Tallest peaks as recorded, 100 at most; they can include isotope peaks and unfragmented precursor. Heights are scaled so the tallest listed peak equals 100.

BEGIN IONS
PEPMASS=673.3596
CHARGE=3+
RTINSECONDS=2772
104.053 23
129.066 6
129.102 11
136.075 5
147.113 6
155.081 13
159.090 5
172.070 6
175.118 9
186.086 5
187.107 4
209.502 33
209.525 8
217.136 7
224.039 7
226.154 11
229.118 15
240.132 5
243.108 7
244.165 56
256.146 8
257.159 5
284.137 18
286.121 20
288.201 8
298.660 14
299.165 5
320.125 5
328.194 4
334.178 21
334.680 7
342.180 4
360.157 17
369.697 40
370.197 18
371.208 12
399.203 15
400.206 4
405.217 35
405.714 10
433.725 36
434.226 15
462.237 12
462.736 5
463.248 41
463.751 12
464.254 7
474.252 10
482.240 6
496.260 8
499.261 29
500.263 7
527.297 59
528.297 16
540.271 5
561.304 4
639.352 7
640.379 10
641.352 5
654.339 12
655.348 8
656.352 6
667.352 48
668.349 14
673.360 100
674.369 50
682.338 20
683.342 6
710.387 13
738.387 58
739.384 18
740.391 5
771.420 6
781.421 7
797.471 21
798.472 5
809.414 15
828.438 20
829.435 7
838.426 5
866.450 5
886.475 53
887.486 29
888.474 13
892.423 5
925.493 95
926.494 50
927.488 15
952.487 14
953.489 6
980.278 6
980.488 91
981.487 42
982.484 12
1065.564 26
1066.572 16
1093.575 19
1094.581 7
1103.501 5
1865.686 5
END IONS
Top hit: RAEAAPAAAGGGLPGMLPWPK (0.99)
Modified residues: none
Calculated monoisotopic mass: 2017.0568 Da
Share of listed intensity explained: 73%
Backbone bonds with an ion: 15 of 20
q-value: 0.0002
Measured neutral mass: 2017.057 Da
Residues the ladder does not order: R1-A5, P18-W19
Fragment matches: [(104.05, "imm M"), (129.07, "int(AG)"), (129.10, "y1-H2O"), (147.11, "y1"), (155.08, "int(PG)"), (159.09, "imm W"), (172.07, "int(GGG)"), (186.09, "int(AGG)"), (226.15, "y2-H2O"), (240.13, "int(AAP)"), (243.11, "int(AGGG)"), (244.17, "y2"), (256.15, "int(PW-CO)"), (284.14, "int(PW)"), (286.12, "int(PGM)"), (298.66, "b6^2"), (334.18, "b7^2"), (334.68, "b7^2 isotope"), (369.70, "b8^2"), (370.20, "b8^2 isotope"), (399.20, "int(LPGM)"), (400.21, "int(LPGM) isotope"), (405.22, "b9^2"), (433.73, "b10^2"), (434.23, "b10^2 isotope"), (462.24, "b11^2"), (462.74, "b11^2 isotope"), (463.25, "y8^2"), (463.75, "y8^2 isotope"), (464.25, "y8^2 2nd isotope"), (482.24, "b5-NH3"), (496.26, "int(PGMLP)"), (499.26, "b5"), (500.26, "b5 isotope"), (527.30, "y4"), (528.30, "y4 isotope"), (639.35, "a7"), (640.38, "y5"), (667.35, "b7"), (668.35, "b7 isotope"), (673.36, "prec^3"), (682.34, "int(PGMLPW)"), (683.34, "int(PGMLPW) isotope"), (710.39, "a8"), (738.39, "b8"), (739.38, "b8 isotope"), (740.39, "b8 2nd isotope"), (771.42, "y6"), (809.41, "b9"), (828.44, "y7"), (829.44, "y7 isotope"), (866.45, "b10"), (925.49, "y8"), (926.49, "y8 isotope"), (952.49, "a12"), (953.49, "a12 isotope"), (980.49, "b12"), (981.49, "b12 isotope"), (982.48, "b12 2nd isotope"), (1093.58, "b13"), (1094.58, "b13 isotope")]

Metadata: Protease: trypsin. Which instrument? Q Exactive HF.